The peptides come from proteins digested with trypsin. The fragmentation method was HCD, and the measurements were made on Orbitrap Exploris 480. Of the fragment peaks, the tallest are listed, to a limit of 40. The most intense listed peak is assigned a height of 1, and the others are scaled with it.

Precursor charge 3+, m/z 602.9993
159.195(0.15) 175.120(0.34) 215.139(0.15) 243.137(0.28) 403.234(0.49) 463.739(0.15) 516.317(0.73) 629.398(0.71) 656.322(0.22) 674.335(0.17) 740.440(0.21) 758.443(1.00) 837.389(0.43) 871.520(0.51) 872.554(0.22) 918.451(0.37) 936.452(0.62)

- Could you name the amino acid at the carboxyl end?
  Arginine, R.

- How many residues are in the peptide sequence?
  15 residues in total.

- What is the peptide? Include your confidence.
  EGMKLDYVIEILLDR, 0.99

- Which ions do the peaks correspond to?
  175.12: y1; 215.14: internal-IE-28; 243.14: internal-IE; 403.23: y3; 516.32: y4; 629.40: y5; 740.44: y6-18; 758.44: y6; 837.39: b7; 871.52: y7; 918.45: b8-18; 936.45: b8

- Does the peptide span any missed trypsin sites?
  1 (after K4).

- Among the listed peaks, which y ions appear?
  y1, y3, y4, y5, y6 and y7.

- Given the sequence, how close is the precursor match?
  The theoretical value, m/z 602.9939, yields a relative error of +9.0 ppm.

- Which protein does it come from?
  Adenylate kinase (adk, A0A4P6I2T3, Solidesulfovibrio carbinolicus), residues 102 to 116.